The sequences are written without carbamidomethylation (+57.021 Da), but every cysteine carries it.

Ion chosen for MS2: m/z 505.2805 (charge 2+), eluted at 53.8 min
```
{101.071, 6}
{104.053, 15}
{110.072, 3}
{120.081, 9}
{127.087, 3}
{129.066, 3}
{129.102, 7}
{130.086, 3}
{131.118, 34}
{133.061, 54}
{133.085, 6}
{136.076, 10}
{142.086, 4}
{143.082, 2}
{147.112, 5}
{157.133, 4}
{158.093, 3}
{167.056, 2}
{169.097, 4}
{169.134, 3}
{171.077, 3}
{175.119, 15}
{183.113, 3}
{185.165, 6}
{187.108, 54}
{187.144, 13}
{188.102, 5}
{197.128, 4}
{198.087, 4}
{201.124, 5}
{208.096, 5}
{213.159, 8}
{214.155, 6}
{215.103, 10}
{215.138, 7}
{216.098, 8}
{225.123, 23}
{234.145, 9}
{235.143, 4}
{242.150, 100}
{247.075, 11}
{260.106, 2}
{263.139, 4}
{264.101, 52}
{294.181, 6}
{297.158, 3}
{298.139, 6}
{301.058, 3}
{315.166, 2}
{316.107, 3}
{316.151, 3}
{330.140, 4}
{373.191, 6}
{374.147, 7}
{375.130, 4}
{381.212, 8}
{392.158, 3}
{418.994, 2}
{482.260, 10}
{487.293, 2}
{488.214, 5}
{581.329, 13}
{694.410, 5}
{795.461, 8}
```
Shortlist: {"DVTIVTFSK": 0.99}
Calculated mass: 1008.5492 Da; Mass error: -2.7 ppm; Cleavages seen: 7 of 8; Observed mass: 1008.546 Da
Peak assignments:
  120.081 Imm-F
  129.102 y1-18
  130.086 y1-17
  147.112 y1
  187.108 a2
  215.103 b2
  234.145 y2
  298.139 b3-18
  316.151 b3
  381.212 y3
  482.260 y4
  581.329 y5
  694.410 y6
  795.461 y7

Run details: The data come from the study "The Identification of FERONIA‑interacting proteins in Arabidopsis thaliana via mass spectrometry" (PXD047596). Organism of origin: Arabidopsis thaliana. Proteins were digested with trypsin. Peptides were fragmented with HCD and the spectra were recorded on Q Exactive HF-X.